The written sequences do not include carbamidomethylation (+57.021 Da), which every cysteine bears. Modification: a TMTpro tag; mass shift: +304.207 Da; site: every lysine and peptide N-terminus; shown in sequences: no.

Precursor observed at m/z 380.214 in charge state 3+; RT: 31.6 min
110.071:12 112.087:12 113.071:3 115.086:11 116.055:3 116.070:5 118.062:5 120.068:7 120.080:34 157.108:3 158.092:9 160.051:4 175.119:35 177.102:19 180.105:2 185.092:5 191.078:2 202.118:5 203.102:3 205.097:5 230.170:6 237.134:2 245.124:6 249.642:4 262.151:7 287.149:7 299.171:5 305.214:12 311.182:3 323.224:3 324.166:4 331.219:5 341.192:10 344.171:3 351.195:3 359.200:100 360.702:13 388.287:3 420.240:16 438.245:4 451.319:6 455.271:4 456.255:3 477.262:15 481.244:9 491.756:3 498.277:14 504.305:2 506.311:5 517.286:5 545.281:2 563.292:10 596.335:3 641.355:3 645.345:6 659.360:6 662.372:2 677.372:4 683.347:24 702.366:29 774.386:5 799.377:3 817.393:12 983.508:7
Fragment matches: 175.119 (y1), 262.151 (y2), 359.200 (y3), 180.105 (y3++), 662.372 (y5), 420.240 (b1), 477.262 (b2), 157.108 (y1-H2O), 158.092 (y1-NH3), 245.124 (y2-NH3), 341.192 (y3-H2O), 498.277 (y4-NH3), 249.642 (y4-NH3++), 645.345 (y5-NH3), 702.366 (y6-NH3), 351.195 (y6-H2O++), 596.335 (a3), 177.102 (internal-GF-CO), 185.092 (internal-PS), 205.097 (internal-GF), 112.087 (imm R-NH3), 120.080 (imm F), 305.214 (tag ion)
Best hit: DGFRPSR
How sure: very high, 99%
Formula: C43[13C]7H80N14[15N]2O14; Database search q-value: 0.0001; Residues whose order the peaks leave open: F3-R4

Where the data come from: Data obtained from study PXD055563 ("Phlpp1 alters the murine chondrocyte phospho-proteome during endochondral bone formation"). The analysed material came from Mus musculus. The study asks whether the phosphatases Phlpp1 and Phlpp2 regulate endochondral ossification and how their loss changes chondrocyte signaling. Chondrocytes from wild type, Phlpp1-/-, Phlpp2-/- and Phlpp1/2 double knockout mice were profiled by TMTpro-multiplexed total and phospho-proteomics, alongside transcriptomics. Digestion was done with trypsin. Note that the instrument was Orbitrap Fusion Lumos.